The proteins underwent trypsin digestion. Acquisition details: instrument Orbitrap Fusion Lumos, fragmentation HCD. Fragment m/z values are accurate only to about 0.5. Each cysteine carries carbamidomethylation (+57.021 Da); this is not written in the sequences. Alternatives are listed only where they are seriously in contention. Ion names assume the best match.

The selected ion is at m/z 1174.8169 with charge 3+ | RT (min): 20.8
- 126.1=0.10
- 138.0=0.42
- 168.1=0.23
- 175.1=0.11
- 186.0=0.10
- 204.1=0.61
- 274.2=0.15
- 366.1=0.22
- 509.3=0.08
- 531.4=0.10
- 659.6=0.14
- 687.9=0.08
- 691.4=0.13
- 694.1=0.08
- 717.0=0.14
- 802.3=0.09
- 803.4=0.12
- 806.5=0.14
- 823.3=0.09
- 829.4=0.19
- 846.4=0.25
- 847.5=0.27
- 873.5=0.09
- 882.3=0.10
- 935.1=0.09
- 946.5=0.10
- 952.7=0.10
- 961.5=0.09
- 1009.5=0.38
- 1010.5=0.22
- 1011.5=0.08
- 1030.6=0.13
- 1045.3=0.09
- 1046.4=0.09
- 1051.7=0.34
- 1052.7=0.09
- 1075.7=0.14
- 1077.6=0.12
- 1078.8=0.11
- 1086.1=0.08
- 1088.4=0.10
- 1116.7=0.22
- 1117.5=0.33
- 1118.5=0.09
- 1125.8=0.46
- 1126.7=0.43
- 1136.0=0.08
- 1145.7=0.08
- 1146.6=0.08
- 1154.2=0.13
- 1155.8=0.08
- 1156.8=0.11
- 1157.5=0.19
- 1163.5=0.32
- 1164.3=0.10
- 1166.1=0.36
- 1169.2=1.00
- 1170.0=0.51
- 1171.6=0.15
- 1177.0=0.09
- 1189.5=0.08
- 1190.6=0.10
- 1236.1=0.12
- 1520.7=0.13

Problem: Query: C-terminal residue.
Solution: Arginine, i.e. R.

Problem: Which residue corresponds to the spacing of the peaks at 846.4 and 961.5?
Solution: Taking the difference yields 115.1, in agreement with aspartate (D), residue mass 115.0.

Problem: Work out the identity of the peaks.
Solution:
- 138.0: y2++
- 175.1: y1
- 274.2: y2
- 509.3: b4
- 531.4: y4
- 659.6: y11++
- 694.1: b6
- 717.0: y12++
- 823.3: b7
- 829.4: y7-NH3
- 846.4: y7
- 882.3: y15++
- 946.5: y16++
- 961.5: y8
- 1046.4: b18++
- 1075.7: y9
- 1125.8: y19++
- 1154.2: y20++
- 1169.2: p-H2O+++
- 1171.6: y10-H2O
- 1189.5: y10

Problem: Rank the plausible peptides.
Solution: ELEHNAEETYGENDENTDDKNNDGEEQEVR
Confidence: almost certain, 99%

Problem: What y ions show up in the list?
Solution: y1, y2, y4, y7, y8, y9, y10, y11, y12, y15, y16, y19 and y20.